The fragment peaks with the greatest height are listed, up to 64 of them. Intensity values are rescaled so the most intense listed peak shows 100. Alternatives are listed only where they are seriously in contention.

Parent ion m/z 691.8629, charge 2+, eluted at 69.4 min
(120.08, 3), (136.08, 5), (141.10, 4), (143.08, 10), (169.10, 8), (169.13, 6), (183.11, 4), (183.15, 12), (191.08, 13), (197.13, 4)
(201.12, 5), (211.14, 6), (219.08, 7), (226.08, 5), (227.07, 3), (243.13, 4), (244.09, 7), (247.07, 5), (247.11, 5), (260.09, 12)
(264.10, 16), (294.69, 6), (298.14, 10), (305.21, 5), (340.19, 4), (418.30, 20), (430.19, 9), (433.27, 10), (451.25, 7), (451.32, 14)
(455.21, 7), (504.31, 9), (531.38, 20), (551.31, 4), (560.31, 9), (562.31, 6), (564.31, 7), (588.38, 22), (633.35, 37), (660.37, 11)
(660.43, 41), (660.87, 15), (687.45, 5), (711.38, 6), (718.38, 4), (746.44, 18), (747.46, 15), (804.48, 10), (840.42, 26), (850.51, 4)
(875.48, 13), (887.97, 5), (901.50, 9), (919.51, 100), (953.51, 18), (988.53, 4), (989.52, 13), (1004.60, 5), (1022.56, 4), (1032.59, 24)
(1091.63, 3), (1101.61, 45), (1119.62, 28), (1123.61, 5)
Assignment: [+304.2071]-LLESGDLSMN (99%)
Modifications: a TMTpro tag on the N-terminus
Monoisotopic mass: 1381.7084 Da
Precursor mass error: +2.1 ppm
Matched intensity: 50%
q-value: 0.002
Precursor neutral mass: 1381.711 Da
Assigned peaks: 264.10: y2 +MN, 418.30: b1 +[+304.2071]-L, 531.38: b2 +L, 660.43: b3 +E, 747.46: b4 +S, 804.48: b5 +G, 919.51: b6 +D, 1032.59: b7 +L, 1119.62: b8 +S, 247.07: y2-NH3, 901.50: b6-H2O, 1101.61: b8-H2O, 1004.60: a7, 1091.63: a8, 183.11: int LS-H2O, 191.08: int SM-CO, 201.12: int LS, 219.08: int SM, 243.13: int LE, 260.09: int SGD, 305.21: intact tag

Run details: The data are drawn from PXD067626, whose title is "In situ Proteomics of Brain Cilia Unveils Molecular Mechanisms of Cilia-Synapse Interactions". Sample from Mus musculus. The sample: extract: streptavidin-enriched biotinylated proteins; fraction: fraction 4. Proteolysis: trypsin. These are HCD spectra.